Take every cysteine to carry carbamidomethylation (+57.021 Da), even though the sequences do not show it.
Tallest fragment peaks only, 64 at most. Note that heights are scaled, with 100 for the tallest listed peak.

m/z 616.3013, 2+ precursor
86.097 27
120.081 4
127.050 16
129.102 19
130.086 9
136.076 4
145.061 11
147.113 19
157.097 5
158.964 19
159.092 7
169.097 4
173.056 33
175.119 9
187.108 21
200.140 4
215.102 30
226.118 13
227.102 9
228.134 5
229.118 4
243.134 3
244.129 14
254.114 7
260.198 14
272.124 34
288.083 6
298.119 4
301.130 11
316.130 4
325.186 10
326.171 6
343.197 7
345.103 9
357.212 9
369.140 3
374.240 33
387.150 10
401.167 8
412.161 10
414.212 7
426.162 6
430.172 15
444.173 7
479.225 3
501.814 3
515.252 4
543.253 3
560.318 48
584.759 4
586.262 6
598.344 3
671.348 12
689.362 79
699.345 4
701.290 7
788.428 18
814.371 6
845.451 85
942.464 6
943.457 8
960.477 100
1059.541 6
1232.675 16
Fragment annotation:
- 147.113: y1 +K
- 260.198: y2 +I
- 374.240: y3 +N
- 560.318: y4 +W
- 689.362: y5 +E
- 788.428: y6 +V
- 845.451: y7 +G
- 960.477: y8 +D
- 1059.541: y9 +V
- 173.056: b2 +GD
- 272.124: b3 +V
- 387.150: b4 +D
- 444.173: b5 +G
- 129.102: y1-18
- 130.086: y1-17
- 357.212: y3-17
- 671.348: y5-18
- 942.464: y8-18
- 943.457: y8-17
- 254.114: b3-18
- 369.140: b4-18
- 426.162: b5-18
- 145.061: a2
- 244.129: a3
- 157.097: int GV
- 187.108: int DV-28
- 200.140: int NI-28
- 215.102: int DV
- 228.134: int NI
- 229.118: int VE
- 298.119: int EW-18
- 301.130: int WN
- 316.130: int EW
- 401.167: int DGVE
- 412.161: int EWN-18
- 414.212: int WNI
- 430.172: int EWN
- 543.253: int EWNI
- 86.097: immonium L/I
- 159.092: immonium W
Top hit: GDVDGVEWNIK
Posterior probability: 0.99
Modifications: none | Precursor error: -0.0 ppm | Matched intensity: 81% | Backbone bonds with an ion: 9 of 10 | From protein: Late embryogenesis abundant protein LEA-2 subgroup domain-containing protein (NCAV_1764, A0A2K5ATF5) | Protein positions: 131-141 | Observed mass: 1230.588 Da | Stretches of unproven order: G1-D2

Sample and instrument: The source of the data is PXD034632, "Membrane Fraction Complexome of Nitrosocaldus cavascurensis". The sample was taken from Candidatus Nitrosocaldus cavascurensis. Sample details: material: cell membrane fraction; medium: freshwater medium with 1 mM ammonium chloride and 1 mM pyruvate; setting: bioreactor batch culture at 68 °C, pH 7.0; extract: n-dodecyl-beta-D-maltoside solubilized membrane proteins, blue-native PAGE gel bands. Protease used: trypsin. These spectra were measured on Q Exactive HF. Fragments with a clear isotope pattern were recalculated as singly charged ions.